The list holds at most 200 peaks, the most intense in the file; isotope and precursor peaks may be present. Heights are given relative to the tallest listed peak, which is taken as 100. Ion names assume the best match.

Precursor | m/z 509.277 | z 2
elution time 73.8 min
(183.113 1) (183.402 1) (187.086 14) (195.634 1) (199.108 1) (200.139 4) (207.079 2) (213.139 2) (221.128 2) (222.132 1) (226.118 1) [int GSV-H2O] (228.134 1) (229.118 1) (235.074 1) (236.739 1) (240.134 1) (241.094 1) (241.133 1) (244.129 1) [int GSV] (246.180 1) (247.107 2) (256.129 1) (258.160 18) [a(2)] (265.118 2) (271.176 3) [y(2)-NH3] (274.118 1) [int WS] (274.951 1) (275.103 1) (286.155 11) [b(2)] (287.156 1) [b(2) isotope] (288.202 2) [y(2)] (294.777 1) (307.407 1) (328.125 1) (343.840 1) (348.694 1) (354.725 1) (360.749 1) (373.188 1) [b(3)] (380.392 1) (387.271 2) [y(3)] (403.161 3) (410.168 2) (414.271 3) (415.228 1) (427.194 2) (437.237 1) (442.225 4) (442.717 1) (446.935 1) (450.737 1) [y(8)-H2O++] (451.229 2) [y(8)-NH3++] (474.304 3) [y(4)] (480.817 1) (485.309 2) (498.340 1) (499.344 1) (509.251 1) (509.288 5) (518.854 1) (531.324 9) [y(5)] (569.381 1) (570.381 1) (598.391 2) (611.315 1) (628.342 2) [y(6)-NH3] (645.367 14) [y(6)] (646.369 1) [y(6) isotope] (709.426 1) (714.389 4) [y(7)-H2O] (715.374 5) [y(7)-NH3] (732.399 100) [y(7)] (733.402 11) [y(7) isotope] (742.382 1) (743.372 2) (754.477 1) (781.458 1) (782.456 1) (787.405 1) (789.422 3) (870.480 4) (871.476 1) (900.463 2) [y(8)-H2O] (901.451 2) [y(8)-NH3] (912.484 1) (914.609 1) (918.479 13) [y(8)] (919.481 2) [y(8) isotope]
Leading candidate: VWSNGSVIR (confident, 99%)
Share of listed intensity explained: 67%
Backbone bonds with an ion: 7 of 8
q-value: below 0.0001
Source protein: 6-phosphogluconate dehydrogenase, decarboxylating, putative (CT1874, Q8KBB5)
Species: Chlorobaculum tepidum
Neutral mass: 1016.539 Da
Residues the ladder does not order: I8-R9

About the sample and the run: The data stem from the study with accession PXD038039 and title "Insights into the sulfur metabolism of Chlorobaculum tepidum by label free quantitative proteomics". This sample is of Chlorobaculum tepidum TLS origin. Proteolysis: trypsin. Peptides were fragmented with HCD.